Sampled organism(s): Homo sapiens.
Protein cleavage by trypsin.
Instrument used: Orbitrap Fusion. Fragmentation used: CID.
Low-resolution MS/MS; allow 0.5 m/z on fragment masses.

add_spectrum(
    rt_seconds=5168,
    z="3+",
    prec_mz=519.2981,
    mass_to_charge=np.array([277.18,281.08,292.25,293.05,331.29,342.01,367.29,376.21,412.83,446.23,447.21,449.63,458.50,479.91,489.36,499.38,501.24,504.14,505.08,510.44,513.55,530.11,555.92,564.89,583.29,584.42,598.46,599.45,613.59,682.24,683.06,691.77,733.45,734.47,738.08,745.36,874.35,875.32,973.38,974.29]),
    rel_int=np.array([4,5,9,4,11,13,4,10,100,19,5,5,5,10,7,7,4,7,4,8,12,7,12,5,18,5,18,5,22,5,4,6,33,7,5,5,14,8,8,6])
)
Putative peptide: (tmt)-GVLVFEVHN(deam)GVR
Est. probability: 0.99
PTMs: a TMT 6/10/11-plex tag on the N-terminus and deamidation on N9; Elemental formula: C68[13C]4H115N18[15N]O19; Calculated mass: 1554.8721 Da; Matched intensity: 47%; Bonds covered: 7 of 11; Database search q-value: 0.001; Source protein: Tyrosine-protein phosphatase non-receptor type 13 (PTPN13, Q12923); Location: 801-812; Protein's organism: Homo sapiens; Neutral mass: 1554.872 Da
Assignments:
b9(2+)	613.59
y4	446.23
b4	598.46
y5	583.29
b6	874.35
y6(2+)	342.01
p-18(3+)	513.55
b8(2+)	555.92
y3	331.29
y8(2+)	479.91
y5(2+)	292.25
b7	973.38
b6 13C	875.32
b3	499.38
b7 13C	974.29
b5	745.36
y5 13C	584.42
b4 13C	599.45
y4 13C	447.21